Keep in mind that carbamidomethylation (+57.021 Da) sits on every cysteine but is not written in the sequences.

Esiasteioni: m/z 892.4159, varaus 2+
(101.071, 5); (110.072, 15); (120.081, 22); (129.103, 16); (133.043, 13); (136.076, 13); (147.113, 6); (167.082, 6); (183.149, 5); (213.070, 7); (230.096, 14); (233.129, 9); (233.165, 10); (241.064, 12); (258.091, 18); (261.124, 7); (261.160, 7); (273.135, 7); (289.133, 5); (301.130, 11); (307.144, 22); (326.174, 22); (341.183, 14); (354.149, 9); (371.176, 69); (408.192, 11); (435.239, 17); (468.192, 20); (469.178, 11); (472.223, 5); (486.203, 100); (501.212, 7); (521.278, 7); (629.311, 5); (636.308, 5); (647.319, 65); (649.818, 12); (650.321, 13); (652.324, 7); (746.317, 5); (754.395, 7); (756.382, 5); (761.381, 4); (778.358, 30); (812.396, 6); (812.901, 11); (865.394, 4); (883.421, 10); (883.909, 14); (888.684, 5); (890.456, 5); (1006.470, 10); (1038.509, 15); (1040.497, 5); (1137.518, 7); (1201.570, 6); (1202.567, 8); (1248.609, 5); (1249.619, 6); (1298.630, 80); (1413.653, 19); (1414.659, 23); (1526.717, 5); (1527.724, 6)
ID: CPLDPYFIMPDKCK - 0.99
Intensity explained: 80%
Bond coverage: 11 of 13
Source protein: DNA replication licensing factor MCM5 (MCM5, P33992)
Observed mass: 1782.817 Da
Order taken from the database: F7-I8, P10-D11
Labelled peaks:
120.081 → imm(F)
129.103 → y1-18
133.043 → a1
136.076 → imm(Y)
147.113 → y1
230.096 → a2
233.129 → internal PY-28
233.165 → internal FI-28
258.091 → b2
261.124 → internal PY
261.160 → internal FI
289.133 → y2-18
307.144 → y2
341.183 → internal PDK
371.176 → b3
408.192 → internal PYF
435.239 → y3
468.192 → b4-18
472.223 → internal MPDK
486.203 → b4
501.212 → internal PDKC
521.278 → internal PYFI
629.311 → y5-18
647.319 → y5
649.818 → y10^2+
650.321 → y10^2+ M+1
746.317 → b6
778.358 → y6
812.396 → y13^2+
812.901 → y13^2+ M+1
883.909 → prec-17^2+
1006.470 → b8
1038.509 → y8
1137.518 → b9
1201.570 → y9
1202.567 → y9 M+1
1298.630 → y10
1413.653 → y11
1414.659 → y11 M+1

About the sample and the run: This sample is of Homo sapiens origin. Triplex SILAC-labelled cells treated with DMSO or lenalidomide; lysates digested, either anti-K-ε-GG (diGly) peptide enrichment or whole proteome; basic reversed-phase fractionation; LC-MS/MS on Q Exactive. Sample details: extract: whole proteome; method: triplex SILAC (light/medium/heavy), basic reversed-phase fractionation, Q Exactive; silac mix: light DMSO, medium lenalidomide 1 uM, heavy lenalidomide 10 uM; fraction: 12. Protease used: trypsin. Precursors were fragmented using HCD.